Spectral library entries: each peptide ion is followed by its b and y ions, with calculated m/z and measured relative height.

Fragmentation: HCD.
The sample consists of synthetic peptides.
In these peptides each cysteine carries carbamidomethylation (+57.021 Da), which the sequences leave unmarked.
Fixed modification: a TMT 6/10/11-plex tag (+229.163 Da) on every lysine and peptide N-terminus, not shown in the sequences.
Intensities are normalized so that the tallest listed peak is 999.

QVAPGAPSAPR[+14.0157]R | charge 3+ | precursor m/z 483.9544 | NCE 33
175.119 240 (y1)
221.648 70 (y3++)
257.166 30 (y4++)
349.209 999 (y6++)
358.229 240 (b1)
384.727 80 (y7++)
442.288 150 (y3)
457.297 370 (b2)
461.764 360 (y9++)
497.283 140 (y10++)
513.326 50 (y4)
528.334 769 (b3)
546.817 170 (y11++)
600.358 130 (y5)
638.372 180 (b11++)
682.409 509 (b5)
697.410 270 (y6)
753.446 490 (b6)
825.469 20 (y8)
922.522 50 (y9)
1008.568 30 (b9)

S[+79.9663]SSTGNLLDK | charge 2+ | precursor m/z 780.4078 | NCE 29
376.276 999 (y1)
397.169 220 (b1)
484.201 20 (b2)
491.303 230 (y2)
571.233 30 (b3)
604.387 150 (y3)
672.280 20 (b4)
717.471 80 (y4)
729.302 10 (b5)
831.514 50 (y5)
843.345 40 (b6)
888.535 110 (y6)
956.429 30 (b7)
989.583 80 (y7)
1076.615 50 (y8)
1163.647 100 (y9)
1184.540 100 (b9)

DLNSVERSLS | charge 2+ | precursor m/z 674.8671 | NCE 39
106.050 18 (y1)
219.134 73 (y2)
345.197 999 (b1)
458.281 254 (b2)
462.267 309 (y4)
522.288 509 (b7++)
565.804 218 (b8++)
572.324 345 (b3)
591.310 54 (y5)
622.346 127 (b9++)
659.356 636 (b4)
690.378 54 (y6)
758.425 363 (b5)
777.410 91 (y7)
887.467 236 (b6)
891.453 127 (y8)
1004.537 400 (y9)

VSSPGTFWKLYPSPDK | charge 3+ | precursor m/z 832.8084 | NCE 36
294.681 30 (y3++)
329.239 280 (b1)
376.276 679 (y1)
386.724 10 (y5++)
416.271 180 (b2)
491.303 30 (y2)
503.303 230 (b3)
588.355 420 (y3)
600.355 30 (b4)
657.377 50 (b5)
675.387 160 (y4)
703.426 70 (y8++)
724.919 699 (b9++)
758.425 100 (b6)
772.440 999 (y5)
781.461 539 (b10++)
796.466 80 (y9++)
862.992 480 (b11++)
870.000 30 (y10++)
905.493 140 (b7)
911.519 10 (b12++)
920.524 20 (y11++)
935.504 340 (y6)
949.035 20 (y12++)
955.035 60 (b13++)
997.561 150 (y13++)
1041.077 40 (y14++)
1048.588 160 (y7)
1061.075 120 (b15++)
1084.593 140 (y15++)
1091.572 90 (b8)
1405.846 60 (y8)
1448.830 30 (b9)
1561.914 30 (b10)
1591.925 10 (y9)
1724.978 20 (b11)